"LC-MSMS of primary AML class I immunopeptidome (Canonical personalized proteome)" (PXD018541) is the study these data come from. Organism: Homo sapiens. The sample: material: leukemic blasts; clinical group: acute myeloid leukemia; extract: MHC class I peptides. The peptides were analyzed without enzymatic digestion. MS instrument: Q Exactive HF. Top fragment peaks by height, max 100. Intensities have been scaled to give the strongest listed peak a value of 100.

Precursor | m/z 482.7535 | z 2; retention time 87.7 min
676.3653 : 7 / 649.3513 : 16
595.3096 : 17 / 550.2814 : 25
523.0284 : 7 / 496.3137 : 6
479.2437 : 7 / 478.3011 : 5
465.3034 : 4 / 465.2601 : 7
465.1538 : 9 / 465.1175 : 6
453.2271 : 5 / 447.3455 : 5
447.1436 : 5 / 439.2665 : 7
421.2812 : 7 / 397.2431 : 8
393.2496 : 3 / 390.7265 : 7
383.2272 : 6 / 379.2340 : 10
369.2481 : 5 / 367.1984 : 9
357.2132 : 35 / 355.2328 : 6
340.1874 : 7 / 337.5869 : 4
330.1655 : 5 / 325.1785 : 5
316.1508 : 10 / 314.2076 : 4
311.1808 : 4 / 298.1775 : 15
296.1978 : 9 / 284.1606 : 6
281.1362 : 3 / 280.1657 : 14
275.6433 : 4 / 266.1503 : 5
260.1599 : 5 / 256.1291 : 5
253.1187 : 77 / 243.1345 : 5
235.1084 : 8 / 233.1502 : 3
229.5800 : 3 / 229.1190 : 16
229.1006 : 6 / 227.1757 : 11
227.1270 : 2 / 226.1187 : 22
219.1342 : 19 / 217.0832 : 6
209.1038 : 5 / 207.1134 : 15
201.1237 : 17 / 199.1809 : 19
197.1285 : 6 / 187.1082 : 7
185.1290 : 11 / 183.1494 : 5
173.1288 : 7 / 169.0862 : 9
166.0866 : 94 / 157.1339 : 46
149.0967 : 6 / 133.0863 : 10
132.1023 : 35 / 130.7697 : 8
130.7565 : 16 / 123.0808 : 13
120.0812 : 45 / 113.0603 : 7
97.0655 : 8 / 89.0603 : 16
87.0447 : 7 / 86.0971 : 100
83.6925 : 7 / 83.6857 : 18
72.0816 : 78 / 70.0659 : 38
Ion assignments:
mz,ion
166.0866,y1
253.1187,y2
649.3513,y6
229.1190,b2
316.1508,b3
235.1084,y2-H2O
595.3096,b6-H2O
201.1237,a2
187.1082,internal SV
217.0832,internal ES
280.1657,internal SPL-H2O
298.1775,internal SPL
397.2431,internal PLSV
70.0659,Imm-P
72.0816,Imm-V
86.0971,Imm-L/I
120.0812,Imm-F
Match: VESPLSVSF
How sure: weak
Close rivals: nothing close
Neutral mass: 963.492 Da